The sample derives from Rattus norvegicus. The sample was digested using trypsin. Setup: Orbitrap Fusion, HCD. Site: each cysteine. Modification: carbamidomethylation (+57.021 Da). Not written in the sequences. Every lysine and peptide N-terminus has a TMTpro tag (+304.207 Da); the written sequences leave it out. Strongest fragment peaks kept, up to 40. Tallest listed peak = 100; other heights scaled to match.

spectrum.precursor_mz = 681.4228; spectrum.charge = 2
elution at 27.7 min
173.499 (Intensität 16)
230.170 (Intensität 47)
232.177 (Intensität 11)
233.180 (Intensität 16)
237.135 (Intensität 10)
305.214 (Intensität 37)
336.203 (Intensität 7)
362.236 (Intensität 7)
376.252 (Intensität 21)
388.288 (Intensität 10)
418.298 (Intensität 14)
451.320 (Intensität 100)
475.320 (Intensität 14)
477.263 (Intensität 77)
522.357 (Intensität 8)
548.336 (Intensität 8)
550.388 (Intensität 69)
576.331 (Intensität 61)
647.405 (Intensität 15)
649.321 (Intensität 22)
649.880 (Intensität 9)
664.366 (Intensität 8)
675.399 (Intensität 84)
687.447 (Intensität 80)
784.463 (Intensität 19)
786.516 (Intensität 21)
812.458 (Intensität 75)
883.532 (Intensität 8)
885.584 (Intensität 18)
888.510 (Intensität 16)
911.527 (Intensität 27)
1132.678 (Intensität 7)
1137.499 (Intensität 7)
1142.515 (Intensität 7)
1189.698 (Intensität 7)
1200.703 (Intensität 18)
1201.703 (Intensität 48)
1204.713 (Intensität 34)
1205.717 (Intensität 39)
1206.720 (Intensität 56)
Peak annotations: 451.320 y1+, 550.388 y2+, 687.447 y3+, 786.516 y4+, 885.584 y5+, 362.236 b1+, 477.263 b2+, 576.331 b3+, 675.399 b4+, 812.458 b5+, 911.527 b6+, 548.336 a3+, 647.405 a4+, 784.463 a5+, 883.532 a6+, 237.135 int VH, 336.203 int VVH, 305.214 tag ion
Putative peptide: GDVVHVK (confidence 99%)
Calculated mass: 1360.8324 Da
Error: -1.0 ppm
Matched intensity: 62%
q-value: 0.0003
Protein: inorganic diphosphatase (Ppa2, D4A830)
Position in protein: 176-182
Neutral mass: 1360.831 Da